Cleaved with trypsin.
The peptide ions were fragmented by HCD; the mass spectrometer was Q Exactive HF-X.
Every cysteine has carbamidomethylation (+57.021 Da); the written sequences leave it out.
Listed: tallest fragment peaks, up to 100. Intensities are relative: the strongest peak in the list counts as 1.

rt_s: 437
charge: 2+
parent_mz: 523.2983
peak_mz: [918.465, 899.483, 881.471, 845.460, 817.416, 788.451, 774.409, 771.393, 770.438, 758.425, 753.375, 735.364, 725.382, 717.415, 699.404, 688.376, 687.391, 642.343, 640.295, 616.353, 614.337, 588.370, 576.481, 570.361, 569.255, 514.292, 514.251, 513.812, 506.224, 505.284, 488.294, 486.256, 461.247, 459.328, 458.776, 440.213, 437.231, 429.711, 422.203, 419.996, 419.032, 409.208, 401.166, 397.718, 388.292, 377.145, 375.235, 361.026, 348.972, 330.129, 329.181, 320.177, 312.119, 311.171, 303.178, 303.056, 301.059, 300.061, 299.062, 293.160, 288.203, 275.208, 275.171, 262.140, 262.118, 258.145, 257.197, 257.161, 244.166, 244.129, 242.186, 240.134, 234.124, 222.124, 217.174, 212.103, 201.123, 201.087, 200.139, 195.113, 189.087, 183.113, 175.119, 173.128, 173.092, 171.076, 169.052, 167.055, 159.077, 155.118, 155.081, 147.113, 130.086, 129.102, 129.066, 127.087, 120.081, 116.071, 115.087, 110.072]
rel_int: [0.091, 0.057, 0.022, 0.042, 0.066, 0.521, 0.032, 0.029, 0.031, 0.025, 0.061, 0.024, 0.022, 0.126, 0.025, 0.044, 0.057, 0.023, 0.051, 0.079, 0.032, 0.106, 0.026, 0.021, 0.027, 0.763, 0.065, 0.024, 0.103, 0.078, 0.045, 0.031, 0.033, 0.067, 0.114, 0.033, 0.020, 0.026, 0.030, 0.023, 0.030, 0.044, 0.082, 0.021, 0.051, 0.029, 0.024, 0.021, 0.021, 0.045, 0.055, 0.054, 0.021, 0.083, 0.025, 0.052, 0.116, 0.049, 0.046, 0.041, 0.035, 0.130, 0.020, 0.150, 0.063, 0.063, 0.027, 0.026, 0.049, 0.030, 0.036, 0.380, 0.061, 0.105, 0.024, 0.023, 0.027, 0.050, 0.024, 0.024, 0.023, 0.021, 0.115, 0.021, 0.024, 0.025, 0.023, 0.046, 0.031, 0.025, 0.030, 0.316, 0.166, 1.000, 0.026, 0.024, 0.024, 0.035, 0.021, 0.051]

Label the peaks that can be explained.
y1 = 147.113, y2 = 275.208, y3 = 388.292, y4 = 459.328, y5 = 588.370, y6 = 717.415, y7 = 788.451, y8(2+) = 458.776, b2 = 258.145, b3 = 329.181, b7 = 771.393, b8 = 899.483, y1-H2O = 129.102, y1-NH3 = 130.086, y2-H2O = 257.197, y5-H2O = 570.361, y6-H2O = 699.404, y7-H2O = 770.438, b2-H2O = 240.134, b3-H2O = 311.171, b4-H2O = 440.213, b5-H2O = 569.255, b6-H2O = 640.295, b7-H2O = 753.375, b8-H2O = 881.471, parent-H2O(2+) = 514.292, internal-AE-CO = 173.092, internal-KA = 200.139, internal-AE = 201.087, internal-LK = 242.186, internal-AEE-H2O = 312.119, internal-AEE = 330.129, internal-AEEA = 401.166

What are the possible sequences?
1) EKAEEALKK (0.99)